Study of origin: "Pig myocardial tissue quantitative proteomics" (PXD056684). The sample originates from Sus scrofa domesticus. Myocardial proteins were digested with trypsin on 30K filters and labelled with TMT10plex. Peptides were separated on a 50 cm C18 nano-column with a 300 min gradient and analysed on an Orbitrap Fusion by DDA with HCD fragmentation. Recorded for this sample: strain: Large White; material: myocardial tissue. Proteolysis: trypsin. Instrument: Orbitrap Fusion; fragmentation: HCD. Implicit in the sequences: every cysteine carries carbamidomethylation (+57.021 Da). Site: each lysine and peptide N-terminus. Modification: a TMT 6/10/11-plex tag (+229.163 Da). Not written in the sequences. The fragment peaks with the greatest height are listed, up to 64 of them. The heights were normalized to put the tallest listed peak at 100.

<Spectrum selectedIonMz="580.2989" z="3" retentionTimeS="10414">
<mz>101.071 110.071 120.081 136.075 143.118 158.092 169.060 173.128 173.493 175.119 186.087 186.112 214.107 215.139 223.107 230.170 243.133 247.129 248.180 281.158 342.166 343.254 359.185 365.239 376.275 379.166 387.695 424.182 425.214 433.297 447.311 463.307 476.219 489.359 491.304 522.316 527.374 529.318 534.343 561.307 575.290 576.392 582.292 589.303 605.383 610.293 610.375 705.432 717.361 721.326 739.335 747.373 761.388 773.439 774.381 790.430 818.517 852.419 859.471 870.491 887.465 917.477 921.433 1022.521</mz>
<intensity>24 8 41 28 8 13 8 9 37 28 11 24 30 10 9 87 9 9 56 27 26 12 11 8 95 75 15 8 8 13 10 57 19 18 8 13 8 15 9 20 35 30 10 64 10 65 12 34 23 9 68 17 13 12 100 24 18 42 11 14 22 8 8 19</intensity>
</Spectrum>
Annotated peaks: 175.12 y1; 852.42 y7; 1022.52 y9; 589.30 b3; 717.36 b4; 774.38 b5; 887.47 b6; 158.09 y1-NH3; 243.13 y4-H2O++; 561.31 a3; 859.47 a6; 101.07 Imm-Q; 120.08 Imm-F; 230.17 tag ion
Matches:
  ACQQGITFTRDGR	fairly confident
Mods: only the fixed ones
Elemental formula: C69[13C]4H120N23[15N]O23S
Precursor error: -2.0 ppm
Share of listed intensity explained: 32%
Bond coverage: 5 of 12
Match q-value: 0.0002
Residues whose order the peaks leave open: A1-Q3, T7-G12